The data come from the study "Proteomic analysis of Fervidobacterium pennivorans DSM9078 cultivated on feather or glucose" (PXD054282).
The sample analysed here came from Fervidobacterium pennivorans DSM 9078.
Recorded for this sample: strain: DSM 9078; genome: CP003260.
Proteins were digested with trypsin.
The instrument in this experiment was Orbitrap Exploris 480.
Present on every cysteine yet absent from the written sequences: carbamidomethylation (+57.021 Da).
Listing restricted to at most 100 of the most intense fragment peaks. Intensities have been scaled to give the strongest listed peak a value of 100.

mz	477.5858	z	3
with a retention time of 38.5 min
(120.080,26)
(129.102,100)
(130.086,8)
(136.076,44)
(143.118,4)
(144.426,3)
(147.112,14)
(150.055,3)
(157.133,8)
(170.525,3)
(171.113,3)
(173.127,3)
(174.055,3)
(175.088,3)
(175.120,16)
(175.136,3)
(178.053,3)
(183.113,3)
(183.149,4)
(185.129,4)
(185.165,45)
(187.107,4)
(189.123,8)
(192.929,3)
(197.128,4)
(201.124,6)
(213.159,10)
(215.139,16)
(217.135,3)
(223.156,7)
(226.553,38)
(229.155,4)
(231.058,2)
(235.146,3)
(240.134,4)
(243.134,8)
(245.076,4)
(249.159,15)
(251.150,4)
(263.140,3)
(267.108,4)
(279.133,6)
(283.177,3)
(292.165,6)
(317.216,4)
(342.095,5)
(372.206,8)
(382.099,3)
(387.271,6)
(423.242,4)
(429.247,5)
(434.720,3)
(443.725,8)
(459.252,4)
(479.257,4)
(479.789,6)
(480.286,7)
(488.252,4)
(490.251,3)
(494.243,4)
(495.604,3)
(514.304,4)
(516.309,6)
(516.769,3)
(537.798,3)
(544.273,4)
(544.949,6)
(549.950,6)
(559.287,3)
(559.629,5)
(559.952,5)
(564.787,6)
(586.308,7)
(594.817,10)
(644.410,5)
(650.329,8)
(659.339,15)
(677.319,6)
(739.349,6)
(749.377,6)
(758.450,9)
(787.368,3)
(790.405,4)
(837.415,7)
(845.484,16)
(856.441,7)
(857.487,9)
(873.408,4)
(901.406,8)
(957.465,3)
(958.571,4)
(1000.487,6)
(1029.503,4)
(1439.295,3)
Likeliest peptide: LEDDLSNKELVR
Conf.: 0.99
Not ruled out: none in contention
Elemental formula: C60H103N17O23; Precursor error: -4.0 ppm; Share of listed intensity explained: 18%; Source protein: histidine kinase (Ferpe_0081, H9U9Q0); Protein's organism: Fervidobacterium pennivorans; Precursor neutral mass: 1429.736 Da; Specificity: one end was not made by the enzyme
Labelled peaks: 175.120 (y1); 215.139 (a2); 243.134 (b2); 387.271 (y3); 423.242 (y7^2+); 479.789 (y8^2+); 516.309 (y4); 586.308 (y10-NH3^2+); 594.817 (y10^2+); 644.410 (y5); 650.329 (y11-H2O^2+); 659.339 (y11^2+); 758.450 (y6); 845.484 (y7); 958.571 (y8)